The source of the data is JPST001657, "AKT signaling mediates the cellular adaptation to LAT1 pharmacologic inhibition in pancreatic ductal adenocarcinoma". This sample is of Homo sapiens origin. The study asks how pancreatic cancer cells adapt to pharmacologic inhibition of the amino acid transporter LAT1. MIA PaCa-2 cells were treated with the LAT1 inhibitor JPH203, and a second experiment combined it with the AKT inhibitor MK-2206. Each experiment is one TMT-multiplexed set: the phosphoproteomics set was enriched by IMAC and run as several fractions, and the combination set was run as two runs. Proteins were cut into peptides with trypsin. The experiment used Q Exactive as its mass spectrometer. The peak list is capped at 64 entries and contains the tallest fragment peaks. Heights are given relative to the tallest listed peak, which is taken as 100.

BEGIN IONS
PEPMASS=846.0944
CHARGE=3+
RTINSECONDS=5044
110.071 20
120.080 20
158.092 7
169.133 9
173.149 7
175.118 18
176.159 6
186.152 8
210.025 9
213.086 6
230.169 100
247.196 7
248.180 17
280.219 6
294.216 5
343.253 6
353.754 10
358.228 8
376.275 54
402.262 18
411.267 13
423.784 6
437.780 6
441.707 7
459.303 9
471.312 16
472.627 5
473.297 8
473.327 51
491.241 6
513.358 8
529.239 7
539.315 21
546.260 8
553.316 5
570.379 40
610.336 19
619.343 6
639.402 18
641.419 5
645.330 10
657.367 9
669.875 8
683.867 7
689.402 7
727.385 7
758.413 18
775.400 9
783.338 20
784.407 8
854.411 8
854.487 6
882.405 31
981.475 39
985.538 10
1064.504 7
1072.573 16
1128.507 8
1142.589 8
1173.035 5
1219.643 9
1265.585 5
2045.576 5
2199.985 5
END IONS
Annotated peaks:
m/z 120.080: imm F
m/z 158.092: y1-NH3
m/z 175.118: y1
m/z 230.169: cleaved tag
m/z 294.216: b1++
m/z 402.262: b3-H3PO4++
m/z 437.780: b4-H3PO4++
m/z 473.297: b5-H3PO4++
m/z 529.239: y4-NH3
m/z 546.260: y4
m/z 553.316: b6-H3PO4++
m/z 645.330: y5
m/z 683.867: b8-H3PO4++
m/z 727.385: b9-H3PO4++
m/z 758.413: y6
m/z 784.407: b10-H3PO4++
m/z 985.538: y8
m/z 1072.573: y9
m/z 1219.643: y10
Potential peptides:
1. (+229.16)-K(+229.16)FS(+79.97)AAC(+57.02)NFSNILVNQER - 99%
Formula: C102[13C]8H177N28[15N]2O34PS; Bond coverage: 8 of 16; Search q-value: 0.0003; Order not fixed by the main ion series: F2-N7, N10-I11, N14-E16